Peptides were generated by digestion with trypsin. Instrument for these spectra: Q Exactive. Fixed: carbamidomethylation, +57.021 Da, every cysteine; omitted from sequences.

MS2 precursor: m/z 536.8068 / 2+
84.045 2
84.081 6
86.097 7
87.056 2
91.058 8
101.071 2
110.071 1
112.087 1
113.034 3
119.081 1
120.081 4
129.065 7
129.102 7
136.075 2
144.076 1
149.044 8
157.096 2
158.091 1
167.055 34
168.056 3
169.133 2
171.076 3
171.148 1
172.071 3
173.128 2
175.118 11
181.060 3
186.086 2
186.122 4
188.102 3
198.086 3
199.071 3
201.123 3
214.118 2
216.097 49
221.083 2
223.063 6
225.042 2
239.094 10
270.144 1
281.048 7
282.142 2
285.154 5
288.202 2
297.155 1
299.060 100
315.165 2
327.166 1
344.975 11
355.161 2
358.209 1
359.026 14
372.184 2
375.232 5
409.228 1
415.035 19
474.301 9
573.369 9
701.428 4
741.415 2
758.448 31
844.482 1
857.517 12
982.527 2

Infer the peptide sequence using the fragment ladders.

For the precursor at m/z 536.8068 in charge state 2+, the neutral mass is 1071.599 Da.

y ladder, starting at 19.018 for water plus a proton, read from the C-terminus:
y1 175.118: +156.100 = R
y2 288.202: +113.084 = L/I
y3 375.232: +87.030 = S
y4 474.301: +99.069 = V
y5 573.369: +99.068 = V
y6 701.428: +128.059 = Q
y7 758.448: +57.020 = G
y8 857.517: +99.069 = V
From the last y ion to the intact peptide (MH+): 215.09 = tentatively N + T, or Q + S, order unknown

b ions: N-terminus first, starting mass one proton (1.007):
b2 216.097: +215.090 = tentatively N + T, or Q + S, order unknown
b3 315.165: +99.068 = V
b4 372.184: +57.019 = G

Partial sequence: {215.090}VGQVVSLR. Leu and Ile weigh the same, so both are written L.

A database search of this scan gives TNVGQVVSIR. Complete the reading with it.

- TN: calculated 215.091, observed 215.090
The peptide's calculated mass is 1071.604 Da.

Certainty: confident
Identified fragments: 175.12 y1, 288.20 y2, 375.23 y3, 474.30 y4, 573.37 y5, 701.43 y6, 758.45 y7, 857.52 y8, 216.10 b2, 315.17 b3, 372.18 b4, 158.09 y1-NH3, 358.21 y3-NH3, 741.42 y7-NH3, 198.09 b2-H2O, 199.07 b2-NH3, 297.16 b3-H2O, 355.16 b4-NH3, 188.10 a2, 285.15 int. VGQ, 84.05 imm. Q-NH3, 86.10 imm. L/I, 87.06 imm. N, 101.07 imm. Q, 112.09 imm. R-NH3